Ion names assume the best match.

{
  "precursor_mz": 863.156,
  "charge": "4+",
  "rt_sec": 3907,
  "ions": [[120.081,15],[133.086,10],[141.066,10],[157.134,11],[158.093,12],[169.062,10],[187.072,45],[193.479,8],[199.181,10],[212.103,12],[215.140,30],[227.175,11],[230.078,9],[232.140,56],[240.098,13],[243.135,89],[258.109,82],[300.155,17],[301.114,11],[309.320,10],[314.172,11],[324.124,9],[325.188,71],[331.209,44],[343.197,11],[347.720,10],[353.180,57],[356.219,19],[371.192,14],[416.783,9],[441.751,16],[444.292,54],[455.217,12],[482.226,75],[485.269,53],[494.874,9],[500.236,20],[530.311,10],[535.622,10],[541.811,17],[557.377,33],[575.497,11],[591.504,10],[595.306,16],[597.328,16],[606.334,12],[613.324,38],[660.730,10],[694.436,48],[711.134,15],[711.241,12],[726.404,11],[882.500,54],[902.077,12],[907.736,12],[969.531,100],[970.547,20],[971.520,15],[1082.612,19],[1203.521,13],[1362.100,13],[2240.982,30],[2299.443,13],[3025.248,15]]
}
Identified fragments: 232.14: y(2) | 331.21: y(3) | 444.29: y(4) | 557.38: y(5) | 694.44: y(6) | 347.72: y(6)^2 | 882.50: y(8) | 441.75: y(8)^2 | 969.53: y(9) | 485.27: y(9)^2 | 1082.61: y(10) | 541.81: y(10)^2 | 371.19: b(4) | 158.09: y(1)-NH3 | 597.33: y(11)-NH3^2 | 353.18: b(4)-H2O | 343.20: a(4) | 258.11: int(AAD) | 300.16: int(LAD) | 301.11: int(DNA) | 314.17: int(ALE) | 356.22: int(LEL) | 120.08: F immonium
Proposed peptides:
1. GALELLADLC[Carbamidomethyl]ENM[Oxidation]DNAADFC[Carbamidomethyl]QLSGMHLLVGR - 75%
2. GAELLLADLC[Carbamidomethyl]ENM[Oxidation]DNAADFC[Carbamidomethyl]QLSGMHLLVGR - 15%
Neutral mass: 3448.595 Da

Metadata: Sample source (organism): Homo sapiens. Dissociation method: HCD.